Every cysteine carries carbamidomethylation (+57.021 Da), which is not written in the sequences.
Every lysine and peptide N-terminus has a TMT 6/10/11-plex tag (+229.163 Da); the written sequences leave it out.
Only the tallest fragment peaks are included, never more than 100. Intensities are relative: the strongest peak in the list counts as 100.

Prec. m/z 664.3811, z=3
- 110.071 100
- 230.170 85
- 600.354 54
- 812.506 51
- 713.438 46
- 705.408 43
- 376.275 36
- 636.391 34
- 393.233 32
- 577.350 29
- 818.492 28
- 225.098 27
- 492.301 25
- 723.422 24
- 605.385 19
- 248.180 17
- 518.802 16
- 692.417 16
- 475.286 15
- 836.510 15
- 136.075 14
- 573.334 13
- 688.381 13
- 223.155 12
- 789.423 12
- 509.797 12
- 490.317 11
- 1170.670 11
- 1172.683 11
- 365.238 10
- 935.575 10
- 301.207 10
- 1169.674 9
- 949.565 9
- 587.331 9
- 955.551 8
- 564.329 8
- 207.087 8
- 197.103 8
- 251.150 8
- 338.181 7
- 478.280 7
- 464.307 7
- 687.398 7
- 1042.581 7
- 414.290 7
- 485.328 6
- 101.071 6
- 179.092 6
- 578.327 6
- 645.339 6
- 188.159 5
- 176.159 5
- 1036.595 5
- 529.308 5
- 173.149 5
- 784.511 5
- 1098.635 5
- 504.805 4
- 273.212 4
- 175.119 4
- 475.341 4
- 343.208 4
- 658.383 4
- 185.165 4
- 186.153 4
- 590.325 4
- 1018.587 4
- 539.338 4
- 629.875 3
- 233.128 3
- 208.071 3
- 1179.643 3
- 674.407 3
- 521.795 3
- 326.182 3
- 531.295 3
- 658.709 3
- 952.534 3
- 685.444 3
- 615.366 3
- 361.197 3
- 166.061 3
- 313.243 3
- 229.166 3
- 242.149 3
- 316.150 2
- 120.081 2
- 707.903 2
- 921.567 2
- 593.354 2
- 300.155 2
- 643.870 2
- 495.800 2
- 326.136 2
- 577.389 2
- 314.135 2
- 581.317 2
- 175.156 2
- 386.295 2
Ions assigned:
m/z 376.275: y1
m/z 490.317: y2
m/z 577.350: y3
m/z 705.408: y4
m/z 818.492: y5
m/z 955.551: y6
m/z 478.280: y6^2+
m/z 1042.581: y7
m/z 521.795: y7^2+
m/z 1179.643: y8
m/z 590.325: y8^2+
m/z 301.207: b1
m/z 414.290: b2
m/z 485.328: b3
m/z 600.354: b4
m/z 713.438: b5
m/z 812.506: b6
m/z 949.565: b7
m/z 475.286: b7^2+
m/z 1036.595: b8
m/z 518.802: b8^2+
m/z 587.331: b9^2+
m/z 643.870: b10^2+
m/z 707.903: b11^2+
m/z 687.398: y4-H2O
m/z 688.381: y4-NH3
m/z 581.317: y8-H2O^2+
m/z 1018.587: b8-H2O
m/z 509.797: b8-H2O^2+
m/z 578.327: b9-H2O^2+
m/z 273.212: a1
m/z 386.295: a2
m/z 685.444: a5
m/z 784.511: a6
m/z 921.567: a7
m/z 658.383: precursor-H2O^3+
m/z 658.709: precursor-NH3^3+
m/z 197.103: internal HS-CO
m/z 207.087: internal HS-H2O
m/z 223.155: internal HI-CO
m/z 225.098: internal HS
m/z 242.149: internal IQ
m/z 251.150: internal HI
m/z 300.155: internal LAD
m/z 338.181: internal SHI
m/z 101.071: imm Q
m/z 110.071: imm H
m/z 230.170: whole tag
Rank 1: ALADLVHSHIQSNK (90%)
Modified residues: only the fixed ones; Formula: C82[13C]8H149N23[15N]2O25; Calculated mass: 1990.1366 Da; Precursor error: -7.6 ppm; Intensity explained: 65%; Bonds covered: 13 of 13; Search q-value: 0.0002; Organism: Mus musculus; Order taken from the database: none

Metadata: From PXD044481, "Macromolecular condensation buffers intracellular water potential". The origin of the sample is Mus musculus. Recorded for this sample: material: primary lung fibroblasts; tmt channels: control, hypoosmotic, hyperosmotic, low temperature, high temperature (duplicates) mixed in one run. Protease used: trypsin. Precursors were fragmented using HCD; instrument: Q Exactive.